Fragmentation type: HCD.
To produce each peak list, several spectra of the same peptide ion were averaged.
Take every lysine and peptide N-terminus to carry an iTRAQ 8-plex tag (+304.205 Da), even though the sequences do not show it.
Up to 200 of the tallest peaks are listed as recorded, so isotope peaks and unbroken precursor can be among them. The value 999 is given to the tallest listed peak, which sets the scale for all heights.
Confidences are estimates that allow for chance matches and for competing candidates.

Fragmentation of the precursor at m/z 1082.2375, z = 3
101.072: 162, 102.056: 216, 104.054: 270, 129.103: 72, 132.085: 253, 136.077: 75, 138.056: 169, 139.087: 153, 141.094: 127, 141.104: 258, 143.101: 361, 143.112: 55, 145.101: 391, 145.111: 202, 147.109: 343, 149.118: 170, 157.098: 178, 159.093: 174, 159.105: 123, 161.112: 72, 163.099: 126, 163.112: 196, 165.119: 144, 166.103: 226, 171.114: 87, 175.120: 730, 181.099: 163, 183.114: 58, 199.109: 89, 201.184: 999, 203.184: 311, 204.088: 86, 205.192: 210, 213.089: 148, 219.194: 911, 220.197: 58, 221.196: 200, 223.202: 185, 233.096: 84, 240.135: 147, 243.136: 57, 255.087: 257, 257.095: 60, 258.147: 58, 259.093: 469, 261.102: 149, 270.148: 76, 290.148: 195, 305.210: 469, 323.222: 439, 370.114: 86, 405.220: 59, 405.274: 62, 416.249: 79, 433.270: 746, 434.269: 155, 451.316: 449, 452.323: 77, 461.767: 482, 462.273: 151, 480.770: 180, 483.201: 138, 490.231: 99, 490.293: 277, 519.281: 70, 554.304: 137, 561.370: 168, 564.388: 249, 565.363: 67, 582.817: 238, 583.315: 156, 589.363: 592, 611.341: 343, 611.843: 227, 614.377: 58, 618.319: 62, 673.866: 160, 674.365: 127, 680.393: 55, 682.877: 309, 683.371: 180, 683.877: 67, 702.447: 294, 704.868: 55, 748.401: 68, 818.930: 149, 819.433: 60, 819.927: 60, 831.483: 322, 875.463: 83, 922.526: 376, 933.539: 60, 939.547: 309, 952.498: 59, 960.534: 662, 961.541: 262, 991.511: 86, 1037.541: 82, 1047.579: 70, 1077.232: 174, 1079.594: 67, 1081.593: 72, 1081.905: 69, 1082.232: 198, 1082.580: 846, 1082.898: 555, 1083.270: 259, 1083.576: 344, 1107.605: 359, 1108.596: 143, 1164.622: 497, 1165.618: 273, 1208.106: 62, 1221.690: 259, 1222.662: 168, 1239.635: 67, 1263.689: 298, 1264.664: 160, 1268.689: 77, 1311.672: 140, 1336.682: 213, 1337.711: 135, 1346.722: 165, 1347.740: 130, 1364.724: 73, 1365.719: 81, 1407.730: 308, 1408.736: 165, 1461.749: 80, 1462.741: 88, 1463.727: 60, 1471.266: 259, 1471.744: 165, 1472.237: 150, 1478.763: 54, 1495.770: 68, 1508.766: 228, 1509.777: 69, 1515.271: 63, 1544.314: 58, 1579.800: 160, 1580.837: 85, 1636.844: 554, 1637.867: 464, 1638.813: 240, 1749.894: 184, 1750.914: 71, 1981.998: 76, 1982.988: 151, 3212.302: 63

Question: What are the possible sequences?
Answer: QGVLEEFGVTMIGATADAIDKAEDR
P(correct): 99%

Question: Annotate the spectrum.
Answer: 175.120 y1, 290.148 y2, 490.231 y4, 922.526 y5, 461.767 y5++, 1037.541 y6, 519.281 y6++, 1221.690 y8, 611.341 y8++, 1336.682 y9, 1407.730 y10, 1508.766 y11, 1579.800 y12, 1636.844 y13, 818.930 y13++, 1749.894 y14, 875.463 y14++, 1981.998 y16, 991.511 y16++, 433.270 b1, 490.293 b2, 589.363 b3, 702.447 b4, 831.483 b5, 960.534 b6, 1107.605 b7, 1164.622 b8, 1263.689 b9, 1364.724 b10, 1495.770 b11, 1346.722 b10-H2O, 1478.763 b11-NH3, 405.274 a1, 561.370 a3, 1079.594 a7, 1082.232 prec+++, 129.103 internal GV-CO, 157.098 internal GV, 171.114 internal IG, 233.096 internal TM, 240.135 internal GVT-H2O, 243.136 internal LE, 258.147 internal GVT, 259.093 internal EE, 101.072 immonium Q, 102.056 immonium E, 104.054 immonium M, 305.210 tag ion, 434.269 b1 isotope, 462.273 y5++ isotope, 611.843 y8++ isotope, 819.433 y13++ isotope, 819.927 y13++ 2nd isotope, 961.541 b6 isotope, 1108.596 b7 isotope, 1165.618 b8 isotope, 1347.740 b10-H2O isotope, 1365.719 b10 isotope, 1408.736 y10 isotope, 1509.777 y11 isotope, 1637.867 y13 isotope, 1750.914 y14 isotope, 1982.988 y16 isotope

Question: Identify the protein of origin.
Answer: Carbamoyl phosphate synthase large chain (carB, P00968), residues 105 to 129.

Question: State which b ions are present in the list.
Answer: b1, b2, b3, b4, b5, b6, b7, b8, b9, b10 and b11.